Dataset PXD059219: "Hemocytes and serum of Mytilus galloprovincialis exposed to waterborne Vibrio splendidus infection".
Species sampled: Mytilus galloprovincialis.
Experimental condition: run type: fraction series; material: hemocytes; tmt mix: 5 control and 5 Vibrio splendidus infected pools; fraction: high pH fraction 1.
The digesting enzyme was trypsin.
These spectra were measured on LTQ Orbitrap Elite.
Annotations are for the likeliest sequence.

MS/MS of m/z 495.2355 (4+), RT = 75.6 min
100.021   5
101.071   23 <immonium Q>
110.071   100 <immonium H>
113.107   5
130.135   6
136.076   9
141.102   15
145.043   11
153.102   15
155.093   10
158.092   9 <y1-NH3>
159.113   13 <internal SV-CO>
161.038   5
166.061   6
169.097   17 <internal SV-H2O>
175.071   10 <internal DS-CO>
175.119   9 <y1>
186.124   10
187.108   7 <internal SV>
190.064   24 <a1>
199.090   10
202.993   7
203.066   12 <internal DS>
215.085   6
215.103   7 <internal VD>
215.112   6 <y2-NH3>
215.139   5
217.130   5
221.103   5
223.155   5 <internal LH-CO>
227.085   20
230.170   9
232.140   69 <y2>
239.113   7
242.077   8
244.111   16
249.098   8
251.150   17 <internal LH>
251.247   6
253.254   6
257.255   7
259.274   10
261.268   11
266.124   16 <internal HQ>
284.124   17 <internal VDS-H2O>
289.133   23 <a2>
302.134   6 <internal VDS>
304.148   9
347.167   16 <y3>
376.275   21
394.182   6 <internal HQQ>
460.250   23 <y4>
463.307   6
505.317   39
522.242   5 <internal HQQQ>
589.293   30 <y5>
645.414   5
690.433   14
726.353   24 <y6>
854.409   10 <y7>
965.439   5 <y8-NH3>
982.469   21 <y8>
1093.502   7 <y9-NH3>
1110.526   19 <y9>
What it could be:
- [Carbamidomethyl]-C[Carbamidomethyl]VDSVLHQQQHEIDGR: 0.40
- C[Carbamidomethyl]VDSVLH[Carbamidomethyl]QQQHEIDGR: 0.25
- C[Carbamidomethyl]VD[Carbamidomethyl]SVLHQQQHEIDGR: 0.05
Positional isomers that this scan does not fully resolve.
Neutral mass: 1976.913 Da